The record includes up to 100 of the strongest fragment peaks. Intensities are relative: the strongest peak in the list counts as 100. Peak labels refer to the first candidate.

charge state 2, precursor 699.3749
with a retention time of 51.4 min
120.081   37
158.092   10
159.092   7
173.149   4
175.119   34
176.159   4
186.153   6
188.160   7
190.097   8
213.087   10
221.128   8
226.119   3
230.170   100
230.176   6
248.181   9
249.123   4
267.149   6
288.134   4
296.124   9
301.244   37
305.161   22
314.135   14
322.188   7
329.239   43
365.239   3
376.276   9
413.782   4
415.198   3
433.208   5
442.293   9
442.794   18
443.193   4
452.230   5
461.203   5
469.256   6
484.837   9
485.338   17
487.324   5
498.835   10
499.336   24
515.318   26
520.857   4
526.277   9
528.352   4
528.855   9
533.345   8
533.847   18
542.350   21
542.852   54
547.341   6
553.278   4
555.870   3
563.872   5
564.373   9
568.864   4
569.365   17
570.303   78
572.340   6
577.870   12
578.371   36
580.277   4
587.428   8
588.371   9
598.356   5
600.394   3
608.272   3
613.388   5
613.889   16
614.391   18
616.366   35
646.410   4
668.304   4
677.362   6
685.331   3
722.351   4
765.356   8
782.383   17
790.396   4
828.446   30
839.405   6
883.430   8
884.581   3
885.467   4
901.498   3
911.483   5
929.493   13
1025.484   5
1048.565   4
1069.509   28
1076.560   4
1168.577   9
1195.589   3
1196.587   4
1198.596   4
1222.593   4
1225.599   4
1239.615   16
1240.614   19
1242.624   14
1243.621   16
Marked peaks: 120.081 (immonium F), 158.092 (y1-NH3), 159.092 (immonium W), 175.119 (y1), 213.087 (int PD), 221.128 (int TF-CO), 230.170 (whole tag), 249.123 (int TF), 288.134 (int WT), 296.124 (int TPD-H2O), 301.244 (a1), 305.161 (y2-NH3), 314.135 (int TPD), 322.188 (y2), 329.239 (b1), 452.230 (y3-NH3), 461.203 (int PDTF), 469.256 (y3), 487.324 (a2), 515.318 (b2), 553.278 (y4-NH3), 570.303 (y4), 588.371 (a3), 598.356 (b3-H2O), 608.272 (int PDTFF), 616.366 (b3), 668.304 (y5-NH3), 685.331 (y5), 765.356 (y6-NH3), 782.383 (y6), 828.446 (b5), 883.430 (y7), 901.498 (a6), 911.483 (b6-H2O), 929.493 (b6), 1048.565 (a7), 1069.509 (y8), 1076.560 (b7)
Peptide matches:
1. (+229.16)-VWTPDTFFR, 0.99
Modified residues: a TMT 6/10/11-plex tag on the N-terminus
Molecular formula: C65[13C]4H97N14[15N]O16
Error: +0.7 ppm
Intensity explained: 53%
Cleavages seen: 8 of 8

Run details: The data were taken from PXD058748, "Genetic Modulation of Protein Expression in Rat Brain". Species: Rattus norvegicus. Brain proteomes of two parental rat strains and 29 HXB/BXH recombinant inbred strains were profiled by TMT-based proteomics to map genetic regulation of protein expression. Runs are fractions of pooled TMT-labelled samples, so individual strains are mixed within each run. Sample details: material: whole brain. Cleavage enzyme: trypsin. Run on Orbitrap Fusion, fragmented with HCD.